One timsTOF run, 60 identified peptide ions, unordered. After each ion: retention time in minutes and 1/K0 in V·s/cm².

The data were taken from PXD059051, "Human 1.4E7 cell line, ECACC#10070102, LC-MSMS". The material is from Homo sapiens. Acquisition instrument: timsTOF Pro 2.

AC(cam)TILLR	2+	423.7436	20.1	0.766
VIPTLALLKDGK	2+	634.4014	32.3	0.979
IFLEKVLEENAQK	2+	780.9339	31.9	1.072
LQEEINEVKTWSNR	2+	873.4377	22.7	1.116
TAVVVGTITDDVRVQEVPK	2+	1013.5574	29.5	1.236
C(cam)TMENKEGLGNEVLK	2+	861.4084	16.9	1.058
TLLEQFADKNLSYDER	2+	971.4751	32.4	1.192
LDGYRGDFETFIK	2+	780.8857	31.2	1.040
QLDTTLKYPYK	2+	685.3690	20.1	0.991
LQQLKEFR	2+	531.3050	14.2	0.877
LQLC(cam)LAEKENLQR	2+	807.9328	23.5	1.087
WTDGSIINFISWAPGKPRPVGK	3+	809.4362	39.0	1.011
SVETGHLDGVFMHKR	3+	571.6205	17.4	0.839
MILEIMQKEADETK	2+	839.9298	30.6	1.086
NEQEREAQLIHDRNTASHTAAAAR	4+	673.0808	10.9	0.907
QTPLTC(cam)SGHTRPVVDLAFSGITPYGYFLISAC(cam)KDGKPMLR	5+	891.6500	40.3	1.113
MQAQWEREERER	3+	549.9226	9.9	0.776
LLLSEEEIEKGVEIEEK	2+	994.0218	33.4	1.206
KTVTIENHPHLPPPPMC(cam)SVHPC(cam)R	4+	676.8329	18.5	0.948
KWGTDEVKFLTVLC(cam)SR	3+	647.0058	35.5	0.892
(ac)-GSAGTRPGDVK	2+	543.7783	10.1	0.831
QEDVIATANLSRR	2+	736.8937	17.2	1.033
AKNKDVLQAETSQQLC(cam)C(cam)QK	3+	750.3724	13.2	0.873
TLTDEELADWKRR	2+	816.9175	21.1	1.058
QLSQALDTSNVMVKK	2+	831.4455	20.0	1.115
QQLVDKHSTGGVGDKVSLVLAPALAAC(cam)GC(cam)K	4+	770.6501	31.6	1.040
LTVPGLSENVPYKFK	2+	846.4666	32.8	1.128
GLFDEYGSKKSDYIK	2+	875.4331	23.1	1.096
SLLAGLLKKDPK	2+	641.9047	26.8	0.985
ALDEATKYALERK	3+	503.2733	16.4	0.776
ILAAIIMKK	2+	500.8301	24.2	0.851
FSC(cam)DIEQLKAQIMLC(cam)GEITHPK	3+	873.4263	35.7	1.082
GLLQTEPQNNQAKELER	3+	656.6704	18.1	0.912
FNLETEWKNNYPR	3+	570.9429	28.9	0.785
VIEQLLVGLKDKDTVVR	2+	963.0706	32.2	1.206
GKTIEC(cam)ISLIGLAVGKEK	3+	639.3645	33.1	0.916
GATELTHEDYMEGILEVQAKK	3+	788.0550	31.4	1.018
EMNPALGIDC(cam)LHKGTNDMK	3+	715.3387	23.1	0.882
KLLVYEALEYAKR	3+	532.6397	32.1	0.832
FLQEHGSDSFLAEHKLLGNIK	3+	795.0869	29.4	1.054
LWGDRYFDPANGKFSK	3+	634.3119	28.2	0.871
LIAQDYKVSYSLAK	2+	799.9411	24.1	1.104
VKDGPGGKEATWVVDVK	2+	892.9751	19.8	1.098
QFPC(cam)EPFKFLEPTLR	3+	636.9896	38.7	0.834
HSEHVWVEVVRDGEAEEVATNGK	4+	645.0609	24.8	0.909
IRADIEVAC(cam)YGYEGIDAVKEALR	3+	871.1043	38.2	1.099
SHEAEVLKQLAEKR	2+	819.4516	19.4	1.110
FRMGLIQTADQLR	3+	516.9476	31.0	0.783
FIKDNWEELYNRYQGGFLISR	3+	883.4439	37.1	0.978
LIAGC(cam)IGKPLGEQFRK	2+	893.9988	22.5	1.143
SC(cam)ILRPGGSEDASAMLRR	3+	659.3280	20.4	0.919
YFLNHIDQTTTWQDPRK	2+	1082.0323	26.1	1.195
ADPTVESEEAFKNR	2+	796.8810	15.6	1.057
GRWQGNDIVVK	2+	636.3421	15.4	0.902
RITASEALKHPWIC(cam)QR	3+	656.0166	20.3	0.937
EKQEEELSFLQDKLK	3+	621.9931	29.2	0.875
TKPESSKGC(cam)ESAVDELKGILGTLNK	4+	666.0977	37.1	0.919
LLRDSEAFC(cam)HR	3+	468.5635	11.6	0.760
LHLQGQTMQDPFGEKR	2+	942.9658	21.4	1.130
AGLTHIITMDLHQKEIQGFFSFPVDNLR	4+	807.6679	40.9	1.001